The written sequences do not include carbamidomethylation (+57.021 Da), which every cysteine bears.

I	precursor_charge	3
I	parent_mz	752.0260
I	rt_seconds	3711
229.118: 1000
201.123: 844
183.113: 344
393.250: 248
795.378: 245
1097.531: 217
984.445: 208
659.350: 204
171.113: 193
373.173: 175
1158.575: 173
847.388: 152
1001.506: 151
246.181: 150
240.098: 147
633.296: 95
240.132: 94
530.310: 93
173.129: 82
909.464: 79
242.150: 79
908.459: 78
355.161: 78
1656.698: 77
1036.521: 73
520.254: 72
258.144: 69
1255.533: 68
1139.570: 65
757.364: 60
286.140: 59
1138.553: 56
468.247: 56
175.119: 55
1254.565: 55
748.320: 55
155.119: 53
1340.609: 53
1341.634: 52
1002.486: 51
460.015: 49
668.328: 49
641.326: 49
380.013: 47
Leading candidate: IDLGSIDAESDHNLDEHFVK
Confidence in the match: 90%
Modifications: none
Matched intensity: 54%
Backbone bonds with an ion: 8 of 19
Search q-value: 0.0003
Observed mass: 2253.056 Da
Residues whose order the peaks leave open: I1-D2, L3-E9, S10-D11, N13-D15, V19-K20
Fragment matches: 229.118 b2, 201.123 a2, 393.250 y3, 659.350 y5, 171.113 int LG, 373.173 int DLGS, 1001.506 y8, 246.181 y2, 240.132 int LGS-H2O, 530.310 y4, 258.144 int LGS, 286.140 int DLG, 1138.553 y9, 468.247 b5-H2O, 1340.609 y11

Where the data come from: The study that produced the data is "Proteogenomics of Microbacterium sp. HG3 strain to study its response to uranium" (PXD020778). The sample was prepared from Microbacterium sp. Recorded for this sample: strain: HG3. The digesting enzyme was trypsin. Spectrometer: Q Exactive HF.